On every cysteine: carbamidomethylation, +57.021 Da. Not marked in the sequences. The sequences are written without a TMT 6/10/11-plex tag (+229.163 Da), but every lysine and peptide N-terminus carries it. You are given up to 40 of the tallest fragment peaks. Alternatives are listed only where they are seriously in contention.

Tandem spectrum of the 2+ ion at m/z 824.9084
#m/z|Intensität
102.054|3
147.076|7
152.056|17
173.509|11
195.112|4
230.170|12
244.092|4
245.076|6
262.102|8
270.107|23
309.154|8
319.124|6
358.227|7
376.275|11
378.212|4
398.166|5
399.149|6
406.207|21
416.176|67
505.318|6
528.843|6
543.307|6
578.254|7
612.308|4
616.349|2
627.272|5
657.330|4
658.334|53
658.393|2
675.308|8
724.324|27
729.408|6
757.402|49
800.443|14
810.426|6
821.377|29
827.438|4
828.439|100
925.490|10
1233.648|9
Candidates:
- QGQDVAPPPNPGDQ, near certain
Modifications: only the fixed ones | Molecular formula: C67[13C]4H110N19[15N]O25 | Precursor mass error: -2.0 ppm | Share of listed intensity explained: 86% | Backbone bonds with an ion: 11 of 13 | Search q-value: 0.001 | Termini: one end was not made by the enzyme | Order not shown by the fragments: G2-Q3, P9-N10
Fragment matches: y1 147.076, y2 262.102, y3 319.124, y4 416.176, y6 627.272, y7 724.324, y8 821.377, b1 358.227, b3 543.307, b4 658.334, b5 757.402, b6 828.439, b7 925.490, b10 1233.648, y2-H2O 244.092, y2-NH3 245.076, y4-H2O 398.166, y4-NH3 399.149, b6-H2O 810.426, a5 729.408, a6 800.443, internal PP 195.112, internal PGD 270.107, internal PPN 309.154, internal PPPN 406.207, internal PPNPGD 578.254, whole tag 230.170

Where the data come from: The sample was obtained from Homo sapiens. Conditions of this sample: material: pituitary tumour tissue; clinical group: non-functioning pituitary tumour; extract: TiO2 phosphopeptide enrichment; tmt channels: non-invasive/non-recurrent (126), invasive (127, 129), recurrent (130); fraction: bRPLC fraction 3. Cleavage enzyme: trypsin. Run on LTQ Orbitrap, fragmented with HCD.